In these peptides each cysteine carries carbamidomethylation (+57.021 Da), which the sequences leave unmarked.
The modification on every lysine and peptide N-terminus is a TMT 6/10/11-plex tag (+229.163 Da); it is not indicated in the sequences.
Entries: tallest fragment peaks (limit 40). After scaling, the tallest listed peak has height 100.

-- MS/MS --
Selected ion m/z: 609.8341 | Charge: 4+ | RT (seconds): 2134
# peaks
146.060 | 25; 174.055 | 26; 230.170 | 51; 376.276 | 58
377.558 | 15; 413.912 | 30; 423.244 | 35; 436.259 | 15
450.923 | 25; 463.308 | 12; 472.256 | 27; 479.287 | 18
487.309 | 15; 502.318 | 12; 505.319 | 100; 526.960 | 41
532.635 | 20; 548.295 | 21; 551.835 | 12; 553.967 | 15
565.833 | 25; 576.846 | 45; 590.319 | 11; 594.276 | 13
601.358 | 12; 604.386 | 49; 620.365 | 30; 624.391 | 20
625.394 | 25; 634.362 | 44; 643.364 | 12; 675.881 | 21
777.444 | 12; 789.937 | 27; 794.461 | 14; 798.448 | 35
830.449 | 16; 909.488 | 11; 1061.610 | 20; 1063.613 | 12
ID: RKEEEHM(+15.99)IDW(+3.99)VEK
Confidence: strong, 90%
Mods: oxidation on M7 and oxidation to kynurenine on W10 | Chemical formula: C98[13C]12H177N24[15N]3O32S | Monoisotopic mass: 2435.3087 Da | Precursor mass error: -0.6 ppm | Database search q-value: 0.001 | From protein: ATP synthase peripheral stalk subunit b, mitochondrial (Atp5pb, Q9CQQ7) | Position in protein: 209-221 | Precursor neutral mass: 2435.307 Da | Order taken from the database: R1-E5
Fragment assignments:
230.170,cleaved tag
376.276,y1
377.558,b5^3+
423.244,b6^3+
472.256,b7^3+
487.309,y2-H2O
505.319,y2
548.295,b9^3+
565.833,b5^2+
604.386,y3
634.362,b6^2+
794.461,y4
909.488,y5

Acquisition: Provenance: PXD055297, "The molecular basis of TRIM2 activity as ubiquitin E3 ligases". The study's record names Homo sapiens and Mus musculus. Experimental condition: method: TMT isobaric labelling, high pH reversed-phase fractionation, nanoLC-MS/MS DDA; fraction: fraction 11. The protein sample was treated with trypsin for digestion. Precursors were fragmented using HCD.